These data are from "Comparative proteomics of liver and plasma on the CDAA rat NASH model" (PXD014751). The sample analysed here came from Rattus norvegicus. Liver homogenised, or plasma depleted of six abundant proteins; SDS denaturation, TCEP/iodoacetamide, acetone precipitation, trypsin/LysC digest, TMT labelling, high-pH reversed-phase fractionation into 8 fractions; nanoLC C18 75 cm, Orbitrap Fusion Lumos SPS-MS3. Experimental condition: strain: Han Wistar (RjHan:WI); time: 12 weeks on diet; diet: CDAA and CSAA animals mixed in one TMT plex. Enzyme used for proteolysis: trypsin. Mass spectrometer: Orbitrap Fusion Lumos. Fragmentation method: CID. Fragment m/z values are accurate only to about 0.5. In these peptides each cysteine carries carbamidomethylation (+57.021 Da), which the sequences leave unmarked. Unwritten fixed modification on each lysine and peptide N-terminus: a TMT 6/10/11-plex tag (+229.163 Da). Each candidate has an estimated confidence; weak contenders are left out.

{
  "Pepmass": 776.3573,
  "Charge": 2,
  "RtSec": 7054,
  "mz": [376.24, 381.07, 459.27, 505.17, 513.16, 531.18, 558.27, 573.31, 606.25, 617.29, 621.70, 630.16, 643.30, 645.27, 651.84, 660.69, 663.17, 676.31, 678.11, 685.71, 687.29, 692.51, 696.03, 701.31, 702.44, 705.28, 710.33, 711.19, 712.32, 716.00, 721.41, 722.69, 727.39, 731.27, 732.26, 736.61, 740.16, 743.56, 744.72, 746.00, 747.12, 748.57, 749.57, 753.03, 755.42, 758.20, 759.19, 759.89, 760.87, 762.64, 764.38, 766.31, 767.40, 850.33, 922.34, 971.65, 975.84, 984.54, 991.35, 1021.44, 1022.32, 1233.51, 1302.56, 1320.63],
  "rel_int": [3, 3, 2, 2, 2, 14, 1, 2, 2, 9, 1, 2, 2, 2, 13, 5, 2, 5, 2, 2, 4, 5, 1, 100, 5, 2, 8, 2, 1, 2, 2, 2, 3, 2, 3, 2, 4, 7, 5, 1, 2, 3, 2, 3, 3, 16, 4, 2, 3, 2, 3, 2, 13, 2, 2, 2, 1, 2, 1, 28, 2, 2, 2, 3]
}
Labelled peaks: y5-H2O 513.16, y5 531.18, y6 645.27, b4 721.41, precursor-H2O 2+ 767.40, b5 850.33, b7 1021.44, b7 isotope 1022.32, b9 1233.51, b10 1320.63
Candidate sequences:
#1 QFTDEGNPDSVN: 99%
Calculated monoisotopic mass: 1550.7052 Da
Precursor mass error: -3.3 ppm
Backbone bonds with an ion: 6 of 11
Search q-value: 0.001
Taxon: Rattus norvegicus
Cleavage: one end was not made by the enzyme
Order taken from the database: Q1-D4, P8-D9, V11-N12